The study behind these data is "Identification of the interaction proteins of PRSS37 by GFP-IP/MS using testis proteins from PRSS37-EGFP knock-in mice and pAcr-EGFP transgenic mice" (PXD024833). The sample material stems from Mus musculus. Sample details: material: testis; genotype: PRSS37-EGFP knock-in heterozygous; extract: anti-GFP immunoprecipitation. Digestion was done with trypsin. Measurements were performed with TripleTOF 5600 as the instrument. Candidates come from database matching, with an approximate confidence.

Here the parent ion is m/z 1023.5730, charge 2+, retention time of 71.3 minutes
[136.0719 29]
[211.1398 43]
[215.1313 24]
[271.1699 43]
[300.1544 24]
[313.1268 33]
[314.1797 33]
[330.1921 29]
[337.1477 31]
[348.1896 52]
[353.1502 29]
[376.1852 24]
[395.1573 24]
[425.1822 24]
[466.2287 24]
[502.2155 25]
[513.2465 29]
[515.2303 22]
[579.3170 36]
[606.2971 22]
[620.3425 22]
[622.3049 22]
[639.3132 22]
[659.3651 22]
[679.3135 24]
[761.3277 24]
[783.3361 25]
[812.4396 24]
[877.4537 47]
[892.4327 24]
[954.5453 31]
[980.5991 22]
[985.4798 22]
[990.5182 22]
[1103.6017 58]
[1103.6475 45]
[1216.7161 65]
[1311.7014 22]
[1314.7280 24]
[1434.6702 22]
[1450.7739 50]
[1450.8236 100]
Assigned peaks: y5 at 620.34 | y7 at 877.45 | y8 at 990.52 | y9 at 1103.60 | y10 at 1216.72 | y12 at 1450.82 | y2-NH3 at 271.17 | b4-NH3 at 353.15 | b5-NH3 at 466.23 | b6-NH3 at 579.32 | b8-H2O at 812.44 | int(LSF) at 348.19
Matches:
* QGSPILSFIILEQFNAIR (prob. 90%)
Mods: none
Formula: C95H152N24O26
Monoisotopic mass: 2045.1310 Da
Matched intensity: 39%
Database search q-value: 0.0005
From protein: Cytoplasmic dynein 2 heavy chain 1 (Dync2h1, Q45VK7)
Residues: 4067-4084
Residues whose order the peaks leave open: Q1-L6, S7-F8, E12-Q13, F14-R18